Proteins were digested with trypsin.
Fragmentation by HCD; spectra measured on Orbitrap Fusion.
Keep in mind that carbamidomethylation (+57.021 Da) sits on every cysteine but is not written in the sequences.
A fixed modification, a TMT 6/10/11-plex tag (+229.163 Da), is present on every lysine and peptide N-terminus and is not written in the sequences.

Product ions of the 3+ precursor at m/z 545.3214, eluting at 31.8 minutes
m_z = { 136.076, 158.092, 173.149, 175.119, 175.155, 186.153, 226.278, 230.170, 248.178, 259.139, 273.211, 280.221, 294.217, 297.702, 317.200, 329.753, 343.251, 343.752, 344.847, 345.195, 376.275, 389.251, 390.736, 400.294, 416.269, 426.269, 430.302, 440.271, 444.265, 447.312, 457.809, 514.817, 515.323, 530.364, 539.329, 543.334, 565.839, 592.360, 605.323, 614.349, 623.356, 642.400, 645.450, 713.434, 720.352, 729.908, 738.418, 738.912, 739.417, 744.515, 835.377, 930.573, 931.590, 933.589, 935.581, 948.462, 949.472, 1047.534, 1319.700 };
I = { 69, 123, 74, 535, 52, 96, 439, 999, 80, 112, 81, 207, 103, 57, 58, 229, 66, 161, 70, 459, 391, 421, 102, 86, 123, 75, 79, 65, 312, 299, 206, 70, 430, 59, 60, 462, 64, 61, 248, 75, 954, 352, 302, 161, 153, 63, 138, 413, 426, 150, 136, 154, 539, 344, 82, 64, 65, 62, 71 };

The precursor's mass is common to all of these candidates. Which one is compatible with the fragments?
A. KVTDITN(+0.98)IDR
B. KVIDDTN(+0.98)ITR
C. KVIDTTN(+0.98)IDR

Result: B, KVIDDTN(+0.98)ITR.

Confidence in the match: 0.99
Explained peaks: 230.170 tag ion; 623.356 b7^2; 175.119 y1; 515.323 b5^2; 389.251 y3; 605.323 y5; 457.809 b4^2; 343.752 b2^2; 720.352 y6; 835.377 y7; 158.092 y1-17; 259.139 y2-17; 294.217 b1^2; 400.294 b3^2; 614.349 b7-18^2; 949.472 y8 isotope; 565.839 b6^2; 948.462 y8; 1047.534 y9